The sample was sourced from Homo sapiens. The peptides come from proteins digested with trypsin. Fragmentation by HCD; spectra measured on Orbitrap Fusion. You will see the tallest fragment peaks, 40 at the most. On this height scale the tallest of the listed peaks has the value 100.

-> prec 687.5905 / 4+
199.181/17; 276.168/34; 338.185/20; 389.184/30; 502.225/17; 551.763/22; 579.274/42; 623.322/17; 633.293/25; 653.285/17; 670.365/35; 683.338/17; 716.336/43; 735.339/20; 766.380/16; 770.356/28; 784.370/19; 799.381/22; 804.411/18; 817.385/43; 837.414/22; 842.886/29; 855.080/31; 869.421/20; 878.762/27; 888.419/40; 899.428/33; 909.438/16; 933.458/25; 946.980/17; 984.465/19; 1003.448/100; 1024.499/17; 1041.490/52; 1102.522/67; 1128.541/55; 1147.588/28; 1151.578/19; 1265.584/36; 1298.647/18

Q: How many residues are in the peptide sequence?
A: Length: 26 residues.

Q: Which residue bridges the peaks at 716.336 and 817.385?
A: Delta = 101.049; match: threonine (T) (residue mass 101.048).

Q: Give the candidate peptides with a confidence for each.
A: LAEETGVHIISGAGFYVDATHSSETR
Assignment confidence: 99%
Next best: nothing close

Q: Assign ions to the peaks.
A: 1003.45 = y9 | 1102.52 = y10 | 716.34 = y6 | 817.39 = y7 | 579.27 = y5 | 888.42 = y8 | 1265.58 = y11 | 276.17 = y2 | 899.43 = y17^2 | 855.08 = y24^3 | 842.89 = y16^2 | 878.76 = y25^3 | 633.29 = y11^2 | 837.41 = b8 | 551.76 = y10^2 | 735.34 = y13^2 | 1024.50 = y19^2 | 502.23 = y9^2 | 683.34 = y19^3

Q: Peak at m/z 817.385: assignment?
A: The ion y7 accounts for m/z 817.385: the last 7 residues (THSSETR), charge 1+.

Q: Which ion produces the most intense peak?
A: Peak at m/z 1003.448, assigned y9: the last 9 residues (DATHSSETR), charge 1+.

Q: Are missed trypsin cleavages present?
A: Zero missed sites.

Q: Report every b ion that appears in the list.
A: b8.